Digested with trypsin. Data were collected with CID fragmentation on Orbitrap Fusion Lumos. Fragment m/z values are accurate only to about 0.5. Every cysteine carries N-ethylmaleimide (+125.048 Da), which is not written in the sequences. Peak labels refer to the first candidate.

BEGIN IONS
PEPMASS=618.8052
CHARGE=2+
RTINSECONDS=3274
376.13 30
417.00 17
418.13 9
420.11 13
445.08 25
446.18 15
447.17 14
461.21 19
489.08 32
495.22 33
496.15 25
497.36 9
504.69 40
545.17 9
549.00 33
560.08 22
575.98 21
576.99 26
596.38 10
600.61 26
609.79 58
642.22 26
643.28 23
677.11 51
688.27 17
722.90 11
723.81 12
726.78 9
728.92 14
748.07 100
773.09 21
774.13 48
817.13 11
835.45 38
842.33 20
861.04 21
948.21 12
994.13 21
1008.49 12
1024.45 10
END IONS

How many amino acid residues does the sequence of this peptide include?
A total of 10 residues.

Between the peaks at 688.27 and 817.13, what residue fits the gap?
That is a gap of 128.86, so it matches glutamate (E) (residue mass 129.04).

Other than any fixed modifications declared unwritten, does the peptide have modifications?
No, none to report.

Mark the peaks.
[(748.07, "y6"), (609.79, "prec-H2O^2+"), (677.11, "y5"), (504.69, "y8^2+"), (549.00, "y4"), (489.08, "b4"), (376.13, "b3"), (560.08, "b5"), (861.04, "y7"), (461.21, "a4"), (688.27, "b6"), (420.11, "y3"), (1008.49, "y8"), (948.21, "b8"), (817.13, "b7")]

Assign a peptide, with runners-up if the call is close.
LDFIAQEMNR
ID confidence: high, 99%